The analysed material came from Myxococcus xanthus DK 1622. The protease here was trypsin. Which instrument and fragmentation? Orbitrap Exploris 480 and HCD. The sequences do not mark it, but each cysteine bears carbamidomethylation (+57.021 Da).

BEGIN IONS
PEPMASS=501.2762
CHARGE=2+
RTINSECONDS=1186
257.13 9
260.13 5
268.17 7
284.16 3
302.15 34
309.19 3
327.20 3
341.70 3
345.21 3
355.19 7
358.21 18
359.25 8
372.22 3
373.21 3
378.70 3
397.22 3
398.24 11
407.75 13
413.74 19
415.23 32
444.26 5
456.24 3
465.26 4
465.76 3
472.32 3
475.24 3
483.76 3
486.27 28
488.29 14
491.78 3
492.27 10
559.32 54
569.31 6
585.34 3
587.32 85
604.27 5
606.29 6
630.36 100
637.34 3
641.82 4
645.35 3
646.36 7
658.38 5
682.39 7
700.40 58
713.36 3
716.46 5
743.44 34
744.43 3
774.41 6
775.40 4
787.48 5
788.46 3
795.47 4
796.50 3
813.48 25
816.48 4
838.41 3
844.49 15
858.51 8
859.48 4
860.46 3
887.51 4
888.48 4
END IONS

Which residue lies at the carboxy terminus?
That is lysine (K).

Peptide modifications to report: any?
No modifications to list.

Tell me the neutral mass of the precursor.
Taking the proton mass 1.00728 off the m/z and then multiplying by 2 gives 1000.538 Da.

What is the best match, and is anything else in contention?
GMLLTAGPGGK, 0.99

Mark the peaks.
700.40 -> y8, 302.15 -> b3, 486.27 -> y6, 813.48 -> y9, 358.21 -> y4, 398.24 -> y9-H2O²⁺, 492.27 -> prec-H2O²⁺, 682.39 -> y8-H2O, 569.31 -> b6-H2O, 795.47 -> y9-H2O, 341.70 -> y8-H2O²⁺

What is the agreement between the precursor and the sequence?
By calculation the m/z is 501.2761, which means an error of +0.3 ppm.

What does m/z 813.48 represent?
Ion y9 is the peak at m/z 813.48: the last 9 residues (LLTAGPGGK), charge 1+.